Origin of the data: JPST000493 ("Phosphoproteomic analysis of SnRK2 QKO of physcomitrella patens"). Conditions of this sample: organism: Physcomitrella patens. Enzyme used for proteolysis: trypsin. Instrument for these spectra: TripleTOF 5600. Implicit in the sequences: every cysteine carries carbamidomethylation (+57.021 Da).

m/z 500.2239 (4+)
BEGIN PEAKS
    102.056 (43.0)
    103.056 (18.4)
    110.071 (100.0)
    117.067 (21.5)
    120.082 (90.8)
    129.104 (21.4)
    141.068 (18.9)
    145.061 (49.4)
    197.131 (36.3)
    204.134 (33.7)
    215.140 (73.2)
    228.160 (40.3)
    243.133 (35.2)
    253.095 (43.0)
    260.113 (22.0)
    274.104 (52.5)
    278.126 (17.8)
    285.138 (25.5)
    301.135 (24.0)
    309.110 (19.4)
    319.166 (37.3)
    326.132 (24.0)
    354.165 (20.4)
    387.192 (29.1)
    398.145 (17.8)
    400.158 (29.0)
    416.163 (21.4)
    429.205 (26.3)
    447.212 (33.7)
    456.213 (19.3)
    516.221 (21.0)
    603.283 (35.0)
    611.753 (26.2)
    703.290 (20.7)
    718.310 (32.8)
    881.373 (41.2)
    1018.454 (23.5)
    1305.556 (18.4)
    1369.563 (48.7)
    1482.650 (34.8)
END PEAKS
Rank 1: SGELEIFGM[Oxidation]HYDFHDGK, probability 99%
Chemical formula: C89H124N22O29S
Measured neutral mass: 1996.866 Da
Order taken from the database: S1-G2, G8-M9, G16-K17
Peak identities:
BEGIN PEAKS
    102.056 (43.0) <immonium E>
    103.056 (18.4) <?>
    110.071 (100.0) <immonium H>
    117.067 (21.5) <a2>
    120.082 (90.8) <immonium F>
    129.104 (21.4) <?>
    141.068 (18.9) <?>
    145.061 (49.4) <b2>
    197.131 (36.3) <?>
    204.134 (33.7) <y2>
    215.140 (73.2) <int. EL-CO>
    228.160 (40.3) <?>
    243.133 (35.2) <int. EL>
    253.095 (43.0) <int. HD>
    260.113 (22.0) <?>
    274.104 (52.5) <b3>
    278.126 (17.8) <?>
    285.138 (25.5) <?>
    301.135 (24.0) <?>
    309.110 (19.4) <?>
    319.166 (37.3) <y3>
    326.132 (24.0) <?>
    354.165 (20.4) <?>
    387.192 (29.1) <b4>
    398.145 (17.8) <?>
    400.158 (29.0) <?>
    416.163 (21.4) <?>
    429.205 (26.3) <?>
    447.212 (33.7) <?>
    456.213 (19.3) <y4>
    516.221 (21.0) <b5>
    603.283 (35.0) <y5>
    611.753 (26.2) <y10++>
    703.290 (20.7) <?>
    718.310 (32.8) <y6>
    881.373 (41.2) <y7>
    1018.454 (23.5) <y8>
    1305.556 (18.4) <?>
    1369.563 (48.7) <y11>
    1482.650 (34.8) <y12>
END PEAKS